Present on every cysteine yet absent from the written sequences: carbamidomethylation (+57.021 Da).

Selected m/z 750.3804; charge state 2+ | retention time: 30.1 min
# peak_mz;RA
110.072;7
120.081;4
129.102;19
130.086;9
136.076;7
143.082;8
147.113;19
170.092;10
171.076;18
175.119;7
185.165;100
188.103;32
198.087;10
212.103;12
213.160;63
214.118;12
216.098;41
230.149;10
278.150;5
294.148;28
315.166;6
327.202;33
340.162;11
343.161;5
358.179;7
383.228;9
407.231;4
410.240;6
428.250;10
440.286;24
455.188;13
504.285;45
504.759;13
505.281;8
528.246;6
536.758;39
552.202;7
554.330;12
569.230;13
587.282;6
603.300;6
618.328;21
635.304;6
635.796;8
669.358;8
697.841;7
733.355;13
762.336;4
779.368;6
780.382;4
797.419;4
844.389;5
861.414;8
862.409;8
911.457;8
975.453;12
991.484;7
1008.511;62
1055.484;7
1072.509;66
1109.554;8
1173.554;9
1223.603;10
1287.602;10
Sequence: LVNTPNQDNPLM(ox)K (prob. 99%)
Mods: oxidation on M12 | Monoisotopic mass: 1498.7450 Da | Intensity explained: 86% | Cleavages seen: 11 of 12 | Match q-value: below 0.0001 | Neutral mass: 1498.746 Da
Explained peaks: y1-H2O = 129.102; y1-NH3 = 130.086; y1 = 147.113; a2 = 185.165; int NT-CO = 188.103; int NT-H2O = 198.087; int PN = 212.103; b2 = 213.160; int VN = 214.118; int NT = 216.098; y2-CH4SO = 230.149; y2 = 294.148; int VNT = 315.166; b3 = 327.202; int PNQ = 340.162; y6-H2O(2+) = 358.179; y3 = 407.231; b4-H2O = 410.240; b4 = 428.250; y4-CH4SO = 440.286; int PNQD = 455.188; y4 = 504.285; y9-CH4SO(2+) = 504.759; y9-NH3(2+) = 528.246; y9(2+) = 536.758; y5-CH4SO = 554.330; int PNQDN = 569.230; y10(2+) = 587.282; y5 = 618.328; y11-H2O(2+) = 635.304; y11-NH3(2+) = 635.796; y6-CH4SO = 669.358; y6 = 733.355; y7-CH4SO = 797.419; y7-NH3 = 844.389; y7 = 861.414; y8-CH4SO = 911.457; y8 = 975.453; y9-CH4SO = 1008.511; y9-NH3 = 1055.484; y9 = 1072.509; y10-CH4SO = 1109.554; y10 = 1173.554; y11-CH4SO = 1223.603; y11 = 1287.602

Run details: Material from Phaeodactylum tricornutum was analysed. Conditions of this sample: material: cells. For digestion, trypsin was used. Instrument used: Q Exactive Plus.